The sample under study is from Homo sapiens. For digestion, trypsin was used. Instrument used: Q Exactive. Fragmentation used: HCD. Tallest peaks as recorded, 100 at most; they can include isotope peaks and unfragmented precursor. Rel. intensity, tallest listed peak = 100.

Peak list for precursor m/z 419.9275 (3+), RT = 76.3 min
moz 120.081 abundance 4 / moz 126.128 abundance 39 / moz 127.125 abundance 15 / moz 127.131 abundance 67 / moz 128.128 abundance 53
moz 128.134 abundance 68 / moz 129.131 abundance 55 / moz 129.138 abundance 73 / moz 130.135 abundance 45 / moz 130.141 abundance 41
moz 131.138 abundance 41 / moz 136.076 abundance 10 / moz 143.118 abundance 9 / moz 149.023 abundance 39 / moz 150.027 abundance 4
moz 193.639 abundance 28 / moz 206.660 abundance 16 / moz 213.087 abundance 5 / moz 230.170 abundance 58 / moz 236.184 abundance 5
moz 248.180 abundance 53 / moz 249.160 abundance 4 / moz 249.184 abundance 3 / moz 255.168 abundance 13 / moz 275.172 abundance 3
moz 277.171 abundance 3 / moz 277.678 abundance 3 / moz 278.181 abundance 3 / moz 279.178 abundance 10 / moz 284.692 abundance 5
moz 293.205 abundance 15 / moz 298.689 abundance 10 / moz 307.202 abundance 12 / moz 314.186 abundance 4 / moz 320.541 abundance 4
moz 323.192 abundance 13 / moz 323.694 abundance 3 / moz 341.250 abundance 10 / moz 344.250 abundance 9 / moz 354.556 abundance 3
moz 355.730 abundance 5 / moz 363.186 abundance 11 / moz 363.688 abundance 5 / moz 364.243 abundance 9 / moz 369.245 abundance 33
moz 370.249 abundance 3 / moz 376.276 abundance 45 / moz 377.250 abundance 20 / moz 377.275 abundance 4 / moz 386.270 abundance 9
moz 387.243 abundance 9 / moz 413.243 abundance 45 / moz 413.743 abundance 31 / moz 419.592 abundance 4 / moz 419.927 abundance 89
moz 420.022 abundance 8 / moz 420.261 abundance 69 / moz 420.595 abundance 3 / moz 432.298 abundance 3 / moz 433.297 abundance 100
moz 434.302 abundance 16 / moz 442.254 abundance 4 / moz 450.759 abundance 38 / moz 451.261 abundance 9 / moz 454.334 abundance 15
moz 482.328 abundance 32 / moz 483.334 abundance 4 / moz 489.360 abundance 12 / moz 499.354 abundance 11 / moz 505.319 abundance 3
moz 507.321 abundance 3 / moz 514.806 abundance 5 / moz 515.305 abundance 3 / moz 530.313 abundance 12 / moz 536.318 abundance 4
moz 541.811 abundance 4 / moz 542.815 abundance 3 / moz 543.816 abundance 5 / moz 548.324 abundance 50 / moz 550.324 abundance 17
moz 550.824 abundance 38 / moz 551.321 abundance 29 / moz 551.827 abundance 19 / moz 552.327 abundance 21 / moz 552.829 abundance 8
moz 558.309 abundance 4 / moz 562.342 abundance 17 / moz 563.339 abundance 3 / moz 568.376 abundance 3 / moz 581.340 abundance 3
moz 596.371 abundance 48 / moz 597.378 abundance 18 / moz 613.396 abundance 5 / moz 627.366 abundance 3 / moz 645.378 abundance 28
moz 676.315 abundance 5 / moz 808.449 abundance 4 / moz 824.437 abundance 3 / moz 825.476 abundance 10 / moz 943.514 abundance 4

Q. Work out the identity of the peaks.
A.
y2: 433.297
p^3: 419.927
reporter: 129.138
p^3+i: 420.261
reporter: 128.134
reporter: 127.131
tag ion: 230.170
reporter: 129.131
reporter: 128.128
y3: 548.324
b3-NH3: 596.371
b5^2: 413.243
y1: 376.276
reporter: 130.135
reporter: 131.138
reporter: 130.141
reporter: 126.128
b2-NH3: 482.328
b5^2+i: 413.743
y4: 645.378
b1^2: 193.639
b3-NH3+i: 597.378
y2+i: 434.302
reporter: 127.125
y4^2: 323.192
b3^2: 307.202
y3-H2O: 530.313
b2: 499.354
b3-NH3^2: 298.689
b5: 825.476
b1: 386.270
b4^2: 355.730
int. PD: 213.087
b3: 613.396
b5-NH3: 808.449
y4-H2O^2: 314.186
b2-NH3+i: 483.334
p^3+2i: 420.595
y4-H2O: 627.366
y4^2+i: 323.694

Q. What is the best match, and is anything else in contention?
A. (tmt)-RLNPDGK(tmt) - 0.99

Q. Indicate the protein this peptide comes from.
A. DnaJ homolog subfamily B member 1 (DNAJB1, P25685), residues 189 to 195.

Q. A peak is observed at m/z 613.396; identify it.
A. The peak at m/z 613.396 is the ion b3, which here means the first 3 residues (RLN), charge 1+.

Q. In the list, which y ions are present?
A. y1, y2, y3 and y4.

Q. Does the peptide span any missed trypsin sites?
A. Cleavage was missed after R1, for a total of 1.